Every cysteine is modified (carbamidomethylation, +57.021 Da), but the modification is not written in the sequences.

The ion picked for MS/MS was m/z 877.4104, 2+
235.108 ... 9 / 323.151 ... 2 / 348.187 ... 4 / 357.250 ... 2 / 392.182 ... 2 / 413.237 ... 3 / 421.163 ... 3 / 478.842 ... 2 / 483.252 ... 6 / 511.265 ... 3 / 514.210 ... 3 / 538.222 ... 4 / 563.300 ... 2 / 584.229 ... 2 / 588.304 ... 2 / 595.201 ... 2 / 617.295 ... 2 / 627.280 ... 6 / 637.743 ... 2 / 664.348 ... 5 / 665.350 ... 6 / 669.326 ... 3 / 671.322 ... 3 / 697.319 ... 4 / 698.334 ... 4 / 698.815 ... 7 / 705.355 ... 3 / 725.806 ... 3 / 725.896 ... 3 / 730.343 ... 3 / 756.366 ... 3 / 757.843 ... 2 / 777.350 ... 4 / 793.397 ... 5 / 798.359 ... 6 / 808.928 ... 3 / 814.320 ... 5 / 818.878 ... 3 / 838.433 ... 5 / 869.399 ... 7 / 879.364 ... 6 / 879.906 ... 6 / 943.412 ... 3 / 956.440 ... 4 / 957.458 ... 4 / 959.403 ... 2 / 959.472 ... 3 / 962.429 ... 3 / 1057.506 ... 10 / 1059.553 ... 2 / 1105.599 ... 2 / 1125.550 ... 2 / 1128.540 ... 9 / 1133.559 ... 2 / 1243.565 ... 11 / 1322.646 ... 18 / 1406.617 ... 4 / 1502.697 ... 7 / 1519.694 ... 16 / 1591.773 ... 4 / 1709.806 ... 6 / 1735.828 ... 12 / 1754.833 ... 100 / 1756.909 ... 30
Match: YALYDATYETK[+72.0211]ESK (confidence 0.45) or YALYDATYETKESK[+72.0211] (confidence 0.40)
Precursor neutral mass: 1752.806 Da
Fragment ions (best match): y4 = 563.300; y5 = 664.348; y6 = 793.397; y7 = 956.440; y8 = 1057.506; y9 = 1128.540; y10 = 1243.565; y11 = 1406.617; y12 = 1519.694; b2 = 235.108; b3 = 348.187; b4 = 511.265; b6 = 697.319; b7 = 798.359; b8-H2O = 943.412; b12-H2O = 1502.697; a6 = 669.326; LYD internal = 392.182

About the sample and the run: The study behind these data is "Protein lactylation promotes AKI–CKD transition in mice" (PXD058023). The sample was taken from Mus musculus. The sample: material: kidney. The digestion used trypsin. Acquisition was done on timsTOF Pro. The peak lists were processed by MaxQuant, which moves fragments of known charge to their 1+ m/z.